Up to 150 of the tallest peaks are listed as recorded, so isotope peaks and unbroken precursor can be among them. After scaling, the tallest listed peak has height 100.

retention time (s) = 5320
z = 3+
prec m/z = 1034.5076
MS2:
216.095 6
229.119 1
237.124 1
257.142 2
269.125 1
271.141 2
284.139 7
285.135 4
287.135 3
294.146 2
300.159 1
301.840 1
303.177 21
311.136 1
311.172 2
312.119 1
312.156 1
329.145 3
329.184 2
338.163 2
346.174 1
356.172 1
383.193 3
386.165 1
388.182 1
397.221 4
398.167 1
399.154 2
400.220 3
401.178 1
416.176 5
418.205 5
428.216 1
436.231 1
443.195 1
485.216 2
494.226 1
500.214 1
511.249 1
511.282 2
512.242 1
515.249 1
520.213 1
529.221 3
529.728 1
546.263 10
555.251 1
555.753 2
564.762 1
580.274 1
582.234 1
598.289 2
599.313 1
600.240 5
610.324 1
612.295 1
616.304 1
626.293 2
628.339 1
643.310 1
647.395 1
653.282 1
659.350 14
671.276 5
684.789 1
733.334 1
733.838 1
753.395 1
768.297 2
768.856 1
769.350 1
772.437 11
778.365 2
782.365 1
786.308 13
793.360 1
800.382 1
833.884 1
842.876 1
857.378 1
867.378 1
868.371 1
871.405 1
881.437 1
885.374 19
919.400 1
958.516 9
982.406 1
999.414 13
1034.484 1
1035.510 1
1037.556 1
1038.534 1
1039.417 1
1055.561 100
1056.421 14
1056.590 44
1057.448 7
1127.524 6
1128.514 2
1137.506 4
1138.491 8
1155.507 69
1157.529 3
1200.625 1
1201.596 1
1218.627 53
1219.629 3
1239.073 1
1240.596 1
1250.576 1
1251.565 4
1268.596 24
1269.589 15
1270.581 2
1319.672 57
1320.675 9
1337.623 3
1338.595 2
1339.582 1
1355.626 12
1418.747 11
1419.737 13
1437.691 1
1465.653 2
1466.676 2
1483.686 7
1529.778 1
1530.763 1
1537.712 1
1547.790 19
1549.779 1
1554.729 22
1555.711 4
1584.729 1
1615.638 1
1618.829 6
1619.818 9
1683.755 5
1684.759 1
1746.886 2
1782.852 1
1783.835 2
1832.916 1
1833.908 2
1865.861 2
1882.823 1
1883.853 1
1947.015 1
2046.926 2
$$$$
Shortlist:
#1 HFAEDADVNGVLSQAEVTYPWLLQDGAR: 0.99
PTMs: none
Elemental formula: C138H205N37O45
Calculated mass: 3100.4890 Da
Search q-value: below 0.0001
Source protein: ATP citrate synthase (acl2, A0A8S8ZNP2)
Protein positions: 46-73
Taxon: Sordaria macrospora
Precursor neutral mass: 3100.501 Da
Order not fixed by the main ion series: H1-F2, G26-R28
Matched peaks:
229.119,internal EV
257.142,a2
269.125,internal SQA-H2O
271.141,internal VNG
284.139,internal PW
285.135,b2
287.135,internal SQA
303.177,y3
311.172,internal LSQ-H2O
329.145,internal DVN
329.184,internal LSQ
338.163,b3-H2O
356.172,b3
386.165,internal DVNG
397.221,internal PWL
400.220,internal LSQA
401.178,y4-NH3
416.176,internal SQAE
418.205,y4
428.216,internal QAEV
443.195,b8++
485.216,b4
500.214,b9++
520.213,b10-NH3++
546.263,y5
582.234,b5-H2O
600.240,b5
626.293,b12-NH3++
659.350,y6
671.276,b6
733.334,b14-H2O++
733.838,b14-NH3++
753.395,internal PWLLQD
768.297,b7-H2O
768.856,b15-H2O++
769.350,b15-NH3++
772.437,y7
786.308,b7
833.884,b16-NH3++
857.378,a8
867.378,b8-H2O
885.374,b8
958.516,y8
982.406,b9-NH3
999.414,b9
1037.556,y9-H2O
1038.534,y9-NH3
1039.417,b10-NH3
1055.561,y9
1056.421,b10
1137.506,b11-H2O
1138.491,b11-NH3
1155.507,b11
1200.625,y10-H2O
1201.596,y10-NH3
1218.627,y10
1219.629,y10 M+1
1240.596,a12
1250.576,b12-H2O
1251.565,b12-NH3
1268.596,b12
1269.589,b12 M+1
1270.581,b12 M+2
1319.672,y11
1320.675,y11 M+1
1337.623,b13-H2O
1338.595,b13-NH3
1355.626,b13
1418.747,y12
1465.653,b14-H2O
1466.676,b14-NH3
1483.686,b14
1529.778,y13-H2O
1530.763,y13-NH3
1537.712,b15-NH3
1547.790,y13
1554.729,b15
1618.829,y14
1683.755,b16
1684.759,b16 M+1
1746.886,y15
1782.852,b17
1833.908,y16
1865.861,b18-H2O
1883.853,b18
1947.015,y17
2046.926,b19

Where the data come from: The sample was taken from Sordaria macrospora. Experimental condition: strain: R19027 (wild type); genotype: wild type; genome: PRJNA391581; material: mycelium; time: 7 days; medium: BMM liquid medium; method: trypsin digestion, pH 8. Proteolysis: trypsin.